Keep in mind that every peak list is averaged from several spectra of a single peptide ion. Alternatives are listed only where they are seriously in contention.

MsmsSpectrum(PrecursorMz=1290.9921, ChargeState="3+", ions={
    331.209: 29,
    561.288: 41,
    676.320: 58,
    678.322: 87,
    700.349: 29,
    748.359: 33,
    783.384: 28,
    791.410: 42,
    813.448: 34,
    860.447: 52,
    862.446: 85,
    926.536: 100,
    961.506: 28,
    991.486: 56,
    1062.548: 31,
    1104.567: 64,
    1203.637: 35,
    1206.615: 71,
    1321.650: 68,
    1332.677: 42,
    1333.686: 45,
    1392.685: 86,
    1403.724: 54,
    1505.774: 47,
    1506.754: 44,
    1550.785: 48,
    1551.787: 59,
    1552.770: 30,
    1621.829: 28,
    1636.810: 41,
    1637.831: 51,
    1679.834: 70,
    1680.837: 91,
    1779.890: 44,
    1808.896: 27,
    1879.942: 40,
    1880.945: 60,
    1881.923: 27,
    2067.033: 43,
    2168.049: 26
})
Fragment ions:
- y3, 331.209
- y6, 678.322
- y7, 791.410
- y8, 862.446
- y9, 961.506
- y10, 1062.548
- y12, 1206.615
- y13, 1321.650
- y14, 1392.685
- y15, 1505.774
- y16, 1636.810
- y18, 1808.896
- y19, 1879.942
- b7, 700.349
- b8, 813.448
- b9, 926.536
- y15 iso1, 1506.754
- y16 iso1, 1637.831
- y19 iso1, 1880.945
- y19 iso2, 1881.923
Proposed peptides:
* ALPTYGPLLPAAVTSANPQEATAMLADGSTVALSMEGVR - highly likely
Intensity explained: 52%; Order not shown by the fragments: A1-P7, P10-E20, T22-A23, G28-S29, S34-E36, G37-R39

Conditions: Species: Escherichia coli. Fragmentation: HCD.